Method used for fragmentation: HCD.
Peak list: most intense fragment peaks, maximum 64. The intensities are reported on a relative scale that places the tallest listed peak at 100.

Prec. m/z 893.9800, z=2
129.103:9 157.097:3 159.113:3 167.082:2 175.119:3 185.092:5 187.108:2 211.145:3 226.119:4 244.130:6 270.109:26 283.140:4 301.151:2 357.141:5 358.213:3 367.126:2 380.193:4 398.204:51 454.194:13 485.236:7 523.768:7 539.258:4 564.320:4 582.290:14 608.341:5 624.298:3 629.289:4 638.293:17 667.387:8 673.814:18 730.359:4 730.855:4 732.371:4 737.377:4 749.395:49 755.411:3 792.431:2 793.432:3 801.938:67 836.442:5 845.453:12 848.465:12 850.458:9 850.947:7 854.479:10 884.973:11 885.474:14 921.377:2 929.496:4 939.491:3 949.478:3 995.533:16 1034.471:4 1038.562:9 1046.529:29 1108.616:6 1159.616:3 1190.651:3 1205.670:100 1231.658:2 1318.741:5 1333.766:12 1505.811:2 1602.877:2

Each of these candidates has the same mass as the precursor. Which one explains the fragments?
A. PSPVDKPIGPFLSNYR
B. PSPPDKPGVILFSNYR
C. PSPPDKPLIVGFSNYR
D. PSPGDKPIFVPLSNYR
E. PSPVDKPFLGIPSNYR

Option D. Matched fragment ions of the b and y series: 7 for A, 7 for B, 7 for C, 19 for D and 9 for E.

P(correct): 0.99
Ions assigned: y10 at 1205.670; y14++ at 801.938; int. PGDK at 398.204; y6 at 749.395; int. PGD at 270.109; y8 at 995.533; b6 at 582.290; precursor-NH3++ at 885.474; b5 at 454.194; y7 at 848.465; y15++ at 845.453; y11 at 1333.766; precursor-H2O++ at 884.973; b10 at 1038.562; y11++ at 667.387; int. DK at 244.130; y9 at 1108.616; int. SPGD at 357.141; int. PGDKPI at 608.341; y15-H2O++ at 836.442; b2 at 185.092; y6-NH3 at 732.371; y4 at 539.258; y1 at 175.119; b9 at 939.491; a2 at 157.097; int. PI at 211.145; int. PIF at 358.213; b8 at 792.431; y13 at 1505.811; int. GDK at 301.151; y14 at 1602.877; b2-H2O at 167.082